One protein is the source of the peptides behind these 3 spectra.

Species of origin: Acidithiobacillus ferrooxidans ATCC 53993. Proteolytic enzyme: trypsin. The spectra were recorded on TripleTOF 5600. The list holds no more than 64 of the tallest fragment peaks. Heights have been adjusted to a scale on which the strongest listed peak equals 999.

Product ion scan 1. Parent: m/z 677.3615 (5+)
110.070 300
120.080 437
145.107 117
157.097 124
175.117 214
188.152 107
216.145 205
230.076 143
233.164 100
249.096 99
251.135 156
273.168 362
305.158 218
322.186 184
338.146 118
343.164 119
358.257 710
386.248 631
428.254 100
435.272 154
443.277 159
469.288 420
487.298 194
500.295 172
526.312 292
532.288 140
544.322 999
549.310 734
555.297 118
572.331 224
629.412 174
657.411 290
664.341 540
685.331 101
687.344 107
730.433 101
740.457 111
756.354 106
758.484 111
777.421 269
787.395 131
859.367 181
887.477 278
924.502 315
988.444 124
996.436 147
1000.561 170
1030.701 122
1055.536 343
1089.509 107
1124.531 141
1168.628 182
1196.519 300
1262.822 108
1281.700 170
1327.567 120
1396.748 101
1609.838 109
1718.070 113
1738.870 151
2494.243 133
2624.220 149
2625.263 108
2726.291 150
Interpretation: (itraq4)-AGLTGLTMAEHFRDEGRDILMFIDNIFR, probability 90%
Assignments: 110.070 is Imm-H | 120.080 is Imm-F | 145.107 is cleaved tag | 175.117 is y1 | 188.152 is a1 | 216.145 is b1 | 230.076 is int(DN) | 273.168 is b2 | 305.158 is y2-NH3 | 322.186 is y2 | 338.146 is int(AEH) | 358.257 is a3 | 386.248 is b3 | 435.272 is y3 | 469.288 is b4-H2O | 487.298 is b4 | 526.312 is b5-H2O | 532.288 is y4-NH3 | 544.322 is b5 | 549.310 is y4 | 629.412 is a6 | 657.411 is b6 | 664.341 is y5 | 687.344 is b12^2 | 740.457 is b7-H2O | 777.421 is y6 | 924.502 is y7 | 1055.536 is y8 | 1168.628 is y9 | 1281.700 is y10 | 1396.748 is y11 | 1609.838 is y13 | 1738.870 is y14 | 2494.243 is y20 | 2625.263 is y21 | 2726.291 is y22

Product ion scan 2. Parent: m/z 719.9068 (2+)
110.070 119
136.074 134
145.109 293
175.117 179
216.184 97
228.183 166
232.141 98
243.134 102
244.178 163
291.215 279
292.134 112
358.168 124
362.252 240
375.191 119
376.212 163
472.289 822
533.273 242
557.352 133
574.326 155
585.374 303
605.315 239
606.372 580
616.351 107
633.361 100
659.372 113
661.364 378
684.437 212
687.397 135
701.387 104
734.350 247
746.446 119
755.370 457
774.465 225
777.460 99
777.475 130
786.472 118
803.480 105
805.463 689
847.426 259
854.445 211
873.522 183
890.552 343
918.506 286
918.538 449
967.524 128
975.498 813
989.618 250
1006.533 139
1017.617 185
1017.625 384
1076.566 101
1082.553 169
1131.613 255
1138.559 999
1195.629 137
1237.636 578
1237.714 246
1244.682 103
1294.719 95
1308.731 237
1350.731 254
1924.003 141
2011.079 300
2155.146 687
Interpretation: (itraq4)-VIDLVC(mmts)PFAK(itraq4), probability 99%
Assignments: 145.109 is cleaved tag | 216.184 is a1 | 244.178 is b1 | 291.215 is y1 | 362.252 is y2 | 472.289 is b3 | 585.374 is b4 | 606.372 is y4 | 684.437 is b5 | 755.370 is y5 | 854.445 is y6 | 967.524 is y7 | 1082.553 is y8 | 1195.629 is y9

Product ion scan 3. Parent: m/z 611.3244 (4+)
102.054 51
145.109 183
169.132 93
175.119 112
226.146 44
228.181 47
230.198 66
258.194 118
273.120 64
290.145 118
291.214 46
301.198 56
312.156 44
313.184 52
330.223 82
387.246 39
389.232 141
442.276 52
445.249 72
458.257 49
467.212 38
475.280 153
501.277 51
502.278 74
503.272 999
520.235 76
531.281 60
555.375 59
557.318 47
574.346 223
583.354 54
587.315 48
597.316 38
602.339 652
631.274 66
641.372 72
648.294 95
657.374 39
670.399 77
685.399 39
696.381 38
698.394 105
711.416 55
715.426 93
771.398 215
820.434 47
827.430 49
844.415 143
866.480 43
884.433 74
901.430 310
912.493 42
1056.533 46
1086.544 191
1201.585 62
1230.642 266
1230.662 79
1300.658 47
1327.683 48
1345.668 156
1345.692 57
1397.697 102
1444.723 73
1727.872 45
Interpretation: (itraq4)-IMNVLGEPVDGK(itraq4)GPVQTEDR, probability 99%
Assignments: 102.054 is Imm-E | 145.109 is cleaved tag | 175.119 is y1 | 230.198 is a1 | 258.194 is b1 | 273.120 is y2-NH3 | 290.145 is y2 | 312.156 is int(PVD) | 330.223 is int(GK(itraq4)) | 387.246 is int(GK(itraq4)G) | 389.232 is b2 | 445.249 is int(DGK(itraq4)) | 475.280 is a3 | 503.272 is b3 | 520.235 is y4 | 574.346 is a4 | 587.315 is y9^2 | 602.339 is b4 | 631.274 is y5-NH3 | 641.372 is int(PVDGK(itraq4)) | 648.294 is y5 | 698.394 is b5-NH3 | 715.426 is b5 | 771.398 is y13^2 | 844.415 is y7 | 901.430 is y8 | 1230.662 is y10 | 1327.683 is y11-H2O | 1345.692 is y11 | 1444.723 is y12 | 1727.872 is y15

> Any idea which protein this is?
ATP synthase subunit beta (atpD, A0A2W1K1F3).

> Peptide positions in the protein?
IMNVLGEPVDGKGPVQTEDR (94-113), VIDLVCPFAK (139-148), AGLTGLTMAEHFRDEGRDILMFIDNIFR (226-253).

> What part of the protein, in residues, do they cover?
58 of 469 residues covered (12%).